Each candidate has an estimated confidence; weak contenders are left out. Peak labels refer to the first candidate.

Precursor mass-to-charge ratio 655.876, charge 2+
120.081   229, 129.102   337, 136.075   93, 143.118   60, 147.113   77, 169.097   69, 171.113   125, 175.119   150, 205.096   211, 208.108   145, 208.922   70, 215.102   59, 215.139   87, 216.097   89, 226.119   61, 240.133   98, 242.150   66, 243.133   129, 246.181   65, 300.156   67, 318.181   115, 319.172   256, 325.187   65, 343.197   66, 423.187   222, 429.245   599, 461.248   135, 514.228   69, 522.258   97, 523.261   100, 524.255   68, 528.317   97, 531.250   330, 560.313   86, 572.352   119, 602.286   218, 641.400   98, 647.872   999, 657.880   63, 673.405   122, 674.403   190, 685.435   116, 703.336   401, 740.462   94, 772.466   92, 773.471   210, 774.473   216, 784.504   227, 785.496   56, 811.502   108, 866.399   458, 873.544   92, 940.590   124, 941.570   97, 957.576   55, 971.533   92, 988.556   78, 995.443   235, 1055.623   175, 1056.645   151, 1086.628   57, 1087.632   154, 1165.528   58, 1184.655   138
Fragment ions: 175.119 (y1), 461.248 (y4), 560.313 (y5), 673.405 (y6), 772.466 (y7), 226.119 (b2), 325.187 (b3), 208.108 (b2-H2O), 423.187 (b4-NH3), 522.258 (b5-NH3)
Proposed sequence: QPVDVVLVGTQR - strong
Molecular formula: C57H99N17O18
Cleavages seen: 7 of 11
Protein match: Two-component system response regulator (RAM_03910, A0A9R0NRF7)
Residues: 46-57
Taxon: Amycolatopsis mediterranei
Neutral mass: 1309.737 Da
Order not fixed by the main ion series: Q1-P2, D4-V5, G9-Q11
Apparently also in the isolation window: FGLEYTAPDGSR, charge 2, m/z 656.81; its peaks: 205.096 (b2), 318.181 (b3), 319.172 (y3), 531.250 (y5), 602.286 (y6), 703.336 (y7), 866.399 (y8), 995.443 (y9)

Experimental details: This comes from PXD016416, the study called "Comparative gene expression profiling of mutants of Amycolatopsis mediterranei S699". Organism: Amycolatopsis mediterranei S699. Proteome profiling compares wild type Amycolatopsis mediterranei S699 with the mutant DCO#34, which produces 24-desmethylrifamycin B, at 42 h and 96 h of growth to study how rifamycin and its analog are made. A strain that does not produce the analog serves as negative control. Experimental condition: material: cells. Protease for the digest: trypsin. The spectra were recorded on Q Exactive.